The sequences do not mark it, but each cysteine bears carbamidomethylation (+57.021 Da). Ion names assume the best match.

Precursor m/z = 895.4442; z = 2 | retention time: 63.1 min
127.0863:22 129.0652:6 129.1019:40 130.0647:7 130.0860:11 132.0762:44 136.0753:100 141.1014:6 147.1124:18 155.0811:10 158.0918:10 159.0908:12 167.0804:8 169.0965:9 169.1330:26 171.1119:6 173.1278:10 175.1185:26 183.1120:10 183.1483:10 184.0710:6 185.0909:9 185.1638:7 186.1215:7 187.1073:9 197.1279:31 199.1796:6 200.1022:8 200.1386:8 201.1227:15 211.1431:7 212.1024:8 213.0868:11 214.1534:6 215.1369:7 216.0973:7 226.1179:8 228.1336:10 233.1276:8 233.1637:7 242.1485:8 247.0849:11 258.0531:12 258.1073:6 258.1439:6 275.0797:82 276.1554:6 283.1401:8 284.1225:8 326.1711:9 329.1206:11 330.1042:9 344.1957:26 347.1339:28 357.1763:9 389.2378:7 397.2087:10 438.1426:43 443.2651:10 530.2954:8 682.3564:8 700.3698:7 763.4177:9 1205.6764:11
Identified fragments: 147.1124: y1 +K; 276.1554: y2 +E; 389.2378: y3 +L; 763.4177: y7; 1205.6764: y11; 275.0797: b2 +NC; 438.1426: b3 +Y; 129.1019: y1-H2O; 130.0860: y1-NH3; 258.1439: y2-H2O; 258.0531: b2-NH3; 247.0849: a2; 344.1957: int FPV; 443.2651: int PVFV; 530.2954: int PVFVS; 136.0753: immonium Y
Leading candidate: NCYFPVFVSSTVLEK
How sure: very strong
Elemental formula: C83H124N18O24S
Precursor error: -1.0 ppm
Share of listed intensity explained: 43%
Measured neutral mass: 1788.874 Da
Stretches of unproven order: N1-C2, P5-V8, S9-V12

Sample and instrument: Digest: trypsin. Fragmented using HCD.